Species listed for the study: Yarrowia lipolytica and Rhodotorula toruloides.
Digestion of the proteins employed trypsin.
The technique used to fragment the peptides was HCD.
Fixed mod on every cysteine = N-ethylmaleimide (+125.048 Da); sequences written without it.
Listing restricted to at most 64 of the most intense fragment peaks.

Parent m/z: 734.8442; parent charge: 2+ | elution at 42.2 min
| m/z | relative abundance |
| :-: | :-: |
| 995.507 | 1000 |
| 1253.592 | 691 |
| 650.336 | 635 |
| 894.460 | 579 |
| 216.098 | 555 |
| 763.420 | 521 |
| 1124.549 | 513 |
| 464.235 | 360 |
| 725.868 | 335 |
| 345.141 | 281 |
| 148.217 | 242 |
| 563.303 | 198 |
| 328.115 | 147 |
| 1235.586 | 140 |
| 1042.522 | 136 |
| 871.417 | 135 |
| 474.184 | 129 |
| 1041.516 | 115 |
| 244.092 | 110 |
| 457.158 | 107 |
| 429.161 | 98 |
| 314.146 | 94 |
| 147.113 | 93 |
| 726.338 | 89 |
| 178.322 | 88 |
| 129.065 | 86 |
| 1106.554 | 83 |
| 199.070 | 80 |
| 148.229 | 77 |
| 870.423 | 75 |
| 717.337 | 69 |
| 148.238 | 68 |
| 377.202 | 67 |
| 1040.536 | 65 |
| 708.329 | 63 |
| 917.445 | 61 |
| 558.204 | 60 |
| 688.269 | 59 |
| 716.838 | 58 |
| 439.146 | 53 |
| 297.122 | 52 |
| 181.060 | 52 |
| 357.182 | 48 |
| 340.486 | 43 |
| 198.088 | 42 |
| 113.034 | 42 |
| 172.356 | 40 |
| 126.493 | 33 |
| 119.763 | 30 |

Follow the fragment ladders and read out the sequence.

Taking the precursor at m/z 734.8442 with its charge of 2+, we get a neutral mass of 1467.674 Da.

From a start of water plus a proton (19.018), the y ions read from the C-terminal end:
y1 147.113: +128.095 = K
y3 377.202: +230.089 = a mass that would fit E + T, or M + V
y4 464.235: +87.033 = S
y5 563.303: +99.068 = V
y6 650.336: +87.033 = S
y7 763.420: +113.084 = L/I
y8 894.460: +131.040 = M
y9 995.507: +101.047 = T
y10 1124.549: +129.042 = E
y11 1253.592: +129.043 = E
MH+ exceeds the last y ion by 215.09, corresponding to a mass that would fit N + T, or Q + S

b fragments, read from the N-terminus, starting with one proton (1.007):
b2 216.098: +215.091 = a mass that would fit N + T, or Q + S
b3 345.141: +129.043 = E
b4 474.184: +129.043 = E

So far the sequence reads [gap 215.091]EETMLSVS[gap 230.089]K, with masses in place of the unread parts. Each L may be isoleucine.

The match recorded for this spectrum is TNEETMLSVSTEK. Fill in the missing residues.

The gap of 215.091 is TN, calculated 215.091.
The gap of 230.089 is TE, calculated 230.090.
Whole peptide: calculated 1467.676 Da, measured 1467.674.

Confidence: 0.99
Assignments: 147.113: y1 | 377.202: y3 | 464.235: y4 | 563.303: y5 | 650.336: y6 | 763.420: y7 | 894.460: y8 | 995.507: y9 | 1124.549: y10 | 1253.592: y11 | 216.098: b2 | 345.141: b3 | 474.184: b4 | 1235.586: y11-H2O | 198.088: b2-H2O | 199.070: b2-NH3 | 328.115: b3-NH3 | 457.158: b4-NH3 | 558.204: b5-NH3 | 726.338: parent-NH3++ | 244.092: int. NE